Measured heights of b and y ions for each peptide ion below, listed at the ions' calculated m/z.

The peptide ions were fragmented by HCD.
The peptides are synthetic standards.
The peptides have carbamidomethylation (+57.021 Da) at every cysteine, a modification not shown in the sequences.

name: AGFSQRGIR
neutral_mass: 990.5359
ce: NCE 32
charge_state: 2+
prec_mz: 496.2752
ms2:
  129.066: 131  # b2
  175.119: 999  # y1
  251.166: 25  # y4++
  276.134: 137  # b3
  288.203: 37  # y2
  315.196: 76  # y5++
  345.224: 315  # y3
  358.712: 87  # y6++
  363.166: 67  # b4
  409.219: 13  # b8++
  432.246: 116  # y7++
  460.757: 160  # y8++
  491.225: 23  # b5
  501.326: 20  # y4
  647.326: 106  # b6
  704.347: 124  # b7
  716.416: 46  # y6
  817.432: 395  # b8
  863.485: 11  # y7

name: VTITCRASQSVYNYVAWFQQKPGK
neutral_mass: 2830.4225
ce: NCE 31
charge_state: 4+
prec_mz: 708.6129
ms2:
  147.113: 430  # y1
  201.123: 896  # b2
  204.134: 236  # y2
  301.187: 999  # y3
  416.737: 129  # y7++
  429.282: 336  # y4
  509.261: 91  # b9++
  509.777: 264  # y8++
  545.296: 264  # y9++
  552.777: 133  # b10++
  557.341: 203  # y5
  594.830: 86  # y10++
  685.399: 301  # y6
  822.396: 153  # b14++
  832.468: 559  # y7
  1018.547: 599  # y8
  1089.584: 842  # y9
  1104.547: 224  # b10
  1188.652: 211  # y10
  1203.615: 164  # b11
  1351.716: 138  # y11

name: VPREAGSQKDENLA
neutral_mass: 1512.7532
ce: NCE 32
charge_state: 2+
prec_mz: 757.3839
ms2:
  477.262: 241  # b9++
  534.775: 500  # b10++
  599.297: 999  # b11++
  656.318: 947  # b12++
  697.363: 283  # b7
  707.850: 268  # y13++
  712.860: 759  # b13++
  825.421: 593  # b8
  953.516: 319  # b9
  1068.543: 279  # b10

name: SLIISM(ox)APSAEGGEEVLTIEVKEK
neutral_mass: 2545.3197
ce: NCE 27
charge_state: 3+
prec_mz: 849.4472
ms2:
  147.113: 47  # y1
  201.123: 354  # b2
  314.207: 455  # b3
  404.250: 65  # y3
  427.292: 53  # b4
  503.319: 42  # y4
  632.361: 84  # y5
  715.891: 45  # y13++
  732.396: 47  # b7
  745.445: 36  # y6
  780.412: 44  # y14++
  815.930: 36  # y15++
  846.493: 110  # y7
  859.446: 42  # y16++
  907.973: 999  # y17++
  943.491: 433  # y18++
  959.577: 88  # y8
  987.518: 95  # b10
  1017.009: 226  # y19++
  1058.646: 41  # y9
  1060.525: 661  # y20++
  1117.067: 389  # y21++
  1173.609: 87  # y22++
  1430.774: 60  # y13

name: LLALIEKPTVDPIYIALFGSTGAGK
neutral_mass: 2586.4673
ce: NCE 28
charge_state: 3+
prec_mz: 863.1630
ms2:
  147.113: 34  # y1
  204.134: 198  # y2
  227.175: 227  # b2
  275.171: 95  # y3
  298.213: 332  # b3
  332.193: 177  # y4
  411.297: 309  # b4
  419.227: 9  # y9++
  433.241: 129  # y5
  511.287: 25  # y11++
  520.273: 237  # y6
  524.381: 222  # b5
  577.294: 995  # y7
  592.819: 42  # y12++
  597.361: 107  # b11++
  645.887: 573  # b12++
  653.423: 129  # b6
  697.888: 68  # y14++
  702.429: 437  # b13++
  724.362: 999  # y8
  781.518: 88  # b7
  783.961: 576  # b14++
  837.446: 650  # y9
  840.503: 281  # b15++
  876.021: 284  # b16++
  903.985: 18  # y18++
  908.484: 724  # y10
  932.563: 30  # b17++
  968.033: 16  # y19++
  1021.568: 306  # y11
  1032.554: 49  # y20++
  1078.687: 92  # b10
  1089.096: 47  # y21++
  1145.638: 21  # y22++
  1181.157: 70  # y23++
  1184.631: 273  # y12
  1193.714: 323  # b11
  1237.699: 11  # y24++
  1297.715: 16  # y13
  1394.768: 44  # y14
  1403.851: 192  # b13
  1509.795: 12  # y15
  1566.914: 44  # b14
  1751.035: 9  # b16
  1806.964: 10  # y18

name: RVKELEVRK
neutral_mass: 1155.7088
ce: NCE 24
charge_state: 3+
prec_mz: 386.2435
ms2:
  147.113: 64  # y1
  256.177: 153  # b2
  257.161: 455  # b4++
  266.166: 90  # y4++
  313.703: 588  # b5++
  322.708: 746  # y5++
  378.224: 409  # b6++
  384.272: 533  # b3
  387.229: 161  # y6++
  402.282: 564  # y3
  505.809: 187  # b8++
  513.314: 616  # b4
  531.325: 999  # y4
  626.398: 102  # b5
  644.409: 468  # y5
  755.441: 115  # b6
  773.452: 119  # y6

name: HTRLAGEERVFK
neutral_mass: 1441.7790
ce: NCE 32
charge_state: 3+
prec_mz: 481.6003
ms2:
  147.113: 271  # y1
  198.111: 80  # b3++
  239.114: 60  # b2
  290.172: 70  # b5++
  294.181: 95  # y2
  339.700: 73  # y5++
  383.204: 61  # b7++
  395.215: 44  # b3
  447.725: 56  # b8++
  525.776: 185  # b9++
  549.351: 49  # y4
  575.310: 110  # b10++
  602.844: 120  # y10++
  636.358: 141  # b6
  648.844: 239  # b11++
  653.367: 999  # y11++
  678.393: 88  # y5
  765.400: 62  # b7
  864.457: 115  # y7
  935.495: 64  # y8
  1048.579: 59  # y9

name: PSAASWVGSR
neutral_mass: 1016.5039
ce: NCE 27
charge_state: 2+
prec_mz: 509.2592
ms2:
  175.119: 30  # y1
  185.092: 431  # b2
  256.129: 304  # b3
  262.151: 29  # y2
  319.172: 214  # y3
  327.166: 270  # b4
  346.180: 6  # y6++
  414.198: 90  # b5
  418.241: 208  # y4
  460.733: 11  # y9++
  600.278: 39  # b6
  604.320: 304  # y5
  691.352: 711  # y6
  699.346: 39  # b7
  762.389: 506  # y7
  833.426: 902  # y8
  843.400: 9  # b9
  920.458: 999  # y9

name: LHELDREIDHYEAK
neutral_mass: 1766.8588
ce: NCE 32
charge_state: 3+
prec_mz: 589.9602
ms2:
  147.113: 511  # y1
  218.150: 400  # y2
  251.150: 658  # b2
  347.193: 84  # y3
  380.193: 136  # b3
  510.256: 101  # y4
  561.283: 143  # b9++
  580.788: 140  # y9++
  629.812: 237  # b10++
  638.302: 58  # y10++
  647.315: 212  # y5
  694.844: 244  # y11++
  711.344: 97  # b11++
  759.365: 999  # y12++
  775.865: 211  # b12++
  811.384: 44  # b13++
  827.895: 135  # y13++
  1006.532: 22  # b8
  1121.559: 137  # b9
  1258.617: 30  # b10